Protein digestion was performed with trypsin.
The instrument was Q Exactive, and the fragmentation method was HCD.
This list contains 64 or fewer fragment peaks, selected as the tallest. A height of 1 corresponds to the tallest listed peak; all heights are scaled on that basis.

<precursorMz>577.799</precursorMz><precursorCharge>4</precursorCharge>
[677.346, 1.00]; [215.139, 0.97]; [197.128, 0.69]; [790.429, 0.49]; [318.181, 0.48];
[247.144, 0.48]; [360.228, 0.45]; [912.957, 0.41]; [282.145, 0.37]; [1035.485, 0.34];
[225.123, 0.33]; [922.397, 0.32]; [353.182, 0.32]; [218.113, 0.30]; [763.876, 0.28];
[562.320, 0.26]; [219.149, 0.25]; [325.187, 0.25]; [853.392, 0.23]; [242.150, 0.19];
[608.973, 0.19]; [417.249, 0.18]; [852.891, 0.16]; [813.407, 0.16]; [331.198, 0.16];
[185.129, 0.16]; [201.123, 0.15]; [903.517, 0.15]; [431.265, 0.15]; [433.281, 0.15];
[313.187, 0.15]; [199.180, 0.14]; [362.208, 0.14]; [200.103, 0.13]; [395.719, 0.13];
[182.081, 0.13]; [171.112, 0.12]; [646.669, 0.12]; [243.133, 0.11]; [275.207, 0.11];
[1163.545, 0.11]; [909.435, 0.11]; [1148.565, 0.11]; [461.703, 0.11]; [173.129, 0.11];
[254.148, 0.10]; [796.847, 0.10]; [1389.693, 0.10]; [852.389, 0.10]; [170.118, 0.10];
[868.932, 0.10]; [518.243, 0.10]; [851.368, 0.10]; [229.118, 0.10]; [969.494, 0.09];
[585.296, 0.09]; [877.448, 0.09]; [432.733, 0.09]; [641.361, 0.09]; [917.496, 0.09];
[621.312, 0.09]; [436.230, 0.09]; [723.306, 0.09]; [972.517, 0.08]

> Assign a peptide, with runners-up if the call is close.
EIGAIAQVHAENGDLIDESAKK
How sure: 0.99

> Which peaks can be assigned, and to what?
IG internal = 171.112, AI internal = 185.129, AQ internal = 200.103, DL-28 internal = 201.123, a2 = 215.139, b2-18 = 225.123, DL internal = 229.118, IGA internal = 242.150, b2 = 243.133, y2 = 275.207, b3-18 = 282.145, IAQ internal = 313.187, b4-18 = 353.182, y7^2 = 395.719, y4 = 433.281, AQVH internal = 436.230, y5 = 562.320, y16^3 = 585.296, y17^3 = 608.973, y18^3 = 646.669, y6 = 677.346, y14^2 = 763.876, y7 = 790.429, y15^2 = 813.407, y16-17^2 = 868.932, y16^2 = 877.448, y8 = 903.517, y17^2 = 912.957, y18^2 = 969.494, b10-18 = 972.517, y13 = 1389.693

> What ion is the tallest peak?
m/z 677.346 represents y6, namely the last 6 residues (DESAKK), charge 1+.

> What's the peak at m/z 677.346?
Assignment for m/z 677.346: y6, i.e. the last 6 residues (DESAKK), charge 1+.

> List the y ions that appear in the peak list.
y2, y4, y5, y6, y7, y8, y13, y14, y15, y16, y17 and y18.

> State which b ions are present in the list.
b2.